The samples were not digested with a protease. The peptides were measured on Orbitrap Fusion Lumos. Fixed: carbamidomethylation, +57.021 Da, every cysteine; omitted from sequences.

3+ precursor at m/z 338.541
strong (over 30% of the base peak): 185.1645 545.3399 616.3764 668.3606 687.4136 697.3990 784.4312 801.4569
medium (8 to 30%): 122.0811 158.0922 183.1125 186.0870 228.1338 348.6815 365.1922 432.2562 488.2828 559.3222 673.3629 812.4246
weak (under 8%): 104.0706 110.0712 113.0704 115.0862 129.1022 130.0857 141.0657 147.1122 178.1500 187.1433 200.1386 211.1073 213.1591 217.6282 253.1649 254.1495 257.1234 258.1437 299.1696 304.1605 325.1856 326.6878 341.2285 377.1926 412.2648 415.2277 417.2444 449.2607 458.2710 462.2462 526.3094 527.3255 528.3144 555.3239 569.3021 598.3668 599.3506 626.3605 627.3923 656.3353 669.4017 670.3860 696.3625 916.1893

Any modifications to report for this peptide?
No, there is none to report.

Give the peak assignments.
147.1122 = y1 +K, 432.2562 = y3 +RE, 545.3399 = y4 +L, 616.3764 = y5 +A, 687.4136 = y6 +A, 801.4569 = y7 +N, 213.1591 = b2 +VL, 129.1022 = y1-H2O, 130.0857 = y1-NH3, 258.1437 = y2-H2O, 415.2277 = y3-NH3, 527.3255 = y4-H2O, 528.3144 = y4-NH3, 598.3668 = y5-H2O, 599.3506 = y5-NH3, 669.4017 = y6-H2O, 670.3860 = y6-NH3, 784.4312 = y7-NH3, 449.2607 = y8-NH3^2, 185.1645 = a2, 158.0922 = NA-CO internal, 186.0870 = NA internal, 200.1386 = LN-CO internal, 228.1338 = LN internal, 257.1234 = NAA internal, 299.1696 = LNA internal, 341.2285 = ALR internal, 412.2648 = AALR internal

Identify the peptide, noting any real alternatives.
VLNAALREK - 0.99